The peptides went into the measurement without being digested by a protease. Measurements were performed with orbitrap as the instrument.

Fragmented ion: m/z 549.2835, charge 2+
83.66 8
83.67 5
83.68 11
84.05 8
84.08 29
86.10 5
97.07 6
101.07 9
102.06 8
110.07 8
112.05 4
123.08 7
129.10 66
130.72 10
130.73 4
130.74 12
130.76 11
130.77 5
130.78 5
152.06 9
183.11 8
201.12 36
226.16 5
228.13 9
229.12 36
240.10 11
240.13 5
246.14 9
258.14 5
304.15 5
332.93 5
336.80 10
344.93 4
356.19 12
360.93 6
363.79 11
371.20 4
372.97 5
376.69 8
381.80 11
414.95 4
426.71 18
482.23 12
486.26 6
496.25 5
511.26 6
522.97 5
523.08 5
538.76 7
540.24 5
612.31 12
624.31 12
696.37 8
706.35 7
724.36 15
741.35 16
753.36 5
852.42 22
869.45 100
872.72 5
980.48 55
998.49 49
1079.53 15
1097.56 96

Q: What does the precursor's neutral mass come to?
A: The expression (m/z − 1.00728) × 2 evaluates to 1096.552 Da.

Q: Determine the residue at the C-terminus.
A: Valine, symbol V.

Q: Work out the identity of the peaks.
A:
- y2, 246.14
- y4, 511.26
- y5, 612.31
- y6, 741.35
- y7, 869.45
- y8, 998.49
- b2, 229.12
- b4, 486.26
- b6, 724.36
- b7, 852.42
- b7++, 426.71
- b8, 980.48
- y2-H2O, 228.13
- y3-H2O, 356.19
- b6-H2O, 706.35
- b8-NH3++, 482.23
- a2, 201.12
- a6, 696.37
- p, 1097.56
- EK-H2O internal, 240.13
- EK internal, 258.14
- KETH internal, 496.25
- imm E-H2O, 84.05
- imm K-NH3, 84.08
- imm Q, 101.07
- imm E, 102.06
- imm H, 110.07

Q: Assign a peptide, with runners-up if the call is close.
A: VEKETHQQV
ID confidence: very high

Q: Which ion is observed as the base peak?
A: m/z 869.45 is due to y7, that is, the last 7 residues (KETHQQV), charge 1+.

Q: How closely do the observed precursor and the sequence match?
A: Since the calculated m/z is 549.2829, the error works out to +1.1 ppm.

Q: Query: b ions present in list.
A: b2, b4, b6, b7 and b8.